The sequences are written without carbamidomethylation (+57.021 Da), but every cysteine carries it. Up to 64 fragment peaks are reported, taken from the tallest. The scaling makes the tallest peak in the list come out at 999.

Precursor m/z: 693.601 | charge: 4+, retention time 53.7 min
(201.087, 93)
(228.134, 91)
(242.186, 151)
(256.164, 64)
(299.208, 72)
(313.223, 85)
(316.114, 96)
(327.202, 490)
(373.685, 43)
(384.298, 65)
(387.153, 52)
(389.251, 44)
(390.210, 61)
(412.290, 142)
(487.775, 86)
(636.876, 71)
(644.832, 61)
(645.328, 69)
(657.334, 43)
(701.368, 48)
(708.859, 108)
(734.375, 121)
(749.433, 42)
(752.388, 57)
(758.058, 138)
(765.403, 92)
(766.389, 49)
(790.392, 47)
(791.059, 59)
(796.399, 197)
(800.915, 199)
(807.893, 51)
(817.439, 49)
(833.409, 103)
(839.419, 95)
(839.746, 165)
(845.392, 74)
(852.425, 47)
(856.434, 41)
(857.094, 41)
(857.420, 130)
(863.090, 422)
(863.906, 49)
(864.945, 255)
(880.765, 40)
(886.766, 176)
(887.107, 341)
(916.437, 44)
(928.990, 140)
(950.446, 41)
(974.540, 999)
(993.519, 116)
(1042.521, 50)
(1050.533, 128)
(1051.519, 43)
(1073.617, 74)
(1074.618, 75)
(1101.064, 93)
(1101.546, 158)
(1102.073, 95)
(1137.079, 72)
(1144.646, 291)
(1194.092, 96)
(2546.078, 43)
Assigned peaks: y3 +TLR 389.251, y7 817.439, y11²⁺ 644.832, y12²⁺ +Q 708.859, y13²⁺ +L 765.403, y14²⁺ +A 800.915, y15²⁺ +Q 864.945, y16²⁺ +K 928.990, y17²⁺ +E 993.519, y18²⁺ +N 1050.533, y19²⁺ +T 1101.064, y19³⁺ 734.375, y20³⁺ +A 758.058, y21²⁺ +D 1194.092, y21³⁺ 796.399, y22³⁺ +E 839.419, y23³⁺ +A 863.090, y24³⁺ +A 886.766, b3 +LAA 256.164, y15-NH3²⁺ 856.434, internal-AED 316.114, internal-AAED 387.153, y11²⁺ 13C 645.328, y22³⁺ 13C 839.746, y24³⁺ 13C 887.107
Best hit: LAAEDATNEKQALQGEREGLEETLR - high, 99%
Mods: none; Elemental formula: C114H191N35O45; Calculated monoisotopic mass: 2770.3733 Da; Matched intensity: 44%; Protein: Neurofilament light polypeptide (Nefl, P08551); Protein's organism: Mus musculus; Precursor neutral mass: 2770.375 Da; Order taken from the database: G15-E18, G19-E22, T23-R25

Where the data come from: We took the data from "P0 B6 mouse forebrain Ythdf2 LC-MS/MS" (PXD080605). Taxon: Mus musculus. Sample conditions: strain: C57BL/6; material: forebrain; time: postnatal day 0; genotype: wild type; treatment: Ythdf2 antibody pull-down; extract: co-immunoprecipitation, in-gel digest. The peptides result from digestion with trypsin. Peptides were fragmented with HCD and the spectra were recorded on Q Exactive Plus.